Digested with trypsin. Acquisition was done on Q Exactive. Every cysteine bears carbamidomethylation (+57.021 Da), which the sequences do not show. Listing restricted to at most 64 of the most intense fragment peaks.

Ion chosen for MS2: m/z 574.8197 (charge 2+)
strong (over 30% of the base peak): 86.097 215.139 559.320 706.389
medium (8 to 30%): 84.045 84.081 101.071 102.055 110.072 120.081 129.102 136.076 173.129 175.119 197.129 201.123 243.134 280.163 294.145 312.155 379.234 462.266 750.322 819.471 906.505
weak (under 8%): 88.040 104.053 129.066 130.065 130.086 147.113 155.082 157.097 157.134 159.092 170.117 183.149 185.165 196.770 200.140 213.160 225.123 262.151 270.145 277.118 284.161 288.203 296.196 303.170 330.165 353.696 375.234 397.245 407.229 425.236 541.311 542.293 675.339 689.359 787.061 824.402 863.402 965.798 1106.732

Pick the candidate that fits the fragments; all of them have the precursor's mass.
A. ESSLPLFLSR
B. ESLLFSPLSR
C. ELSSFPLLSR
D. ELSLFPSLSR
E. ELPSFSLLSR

The peptide is ELSLFPSLSR (D). In terms of matched b and y ions, the counts are 3 for A, 9 for B, 7 for C, 12 for D and 5 for E.

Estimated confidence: 0.99
Explained peaks:
86.10,imm(L/I)
559.32,y5
215.14,a2
706.39,y6
120.08,imm(F)
906.51,y8
312.16,b3-18
175.12,y1
84.05,imm(E-18)
201.12,int. LS
243.13,b2
173.13,int. LS-28
819.47,y7
102.06,a1
462.27,y4
280.16,y5^2
225.12,b2-18
542.29,y5-17
425.24,b4-18
541.31,y5-18
375.23,y3
262.15,y2
330.17,b3
689.36,y6-17
353.70,y6^2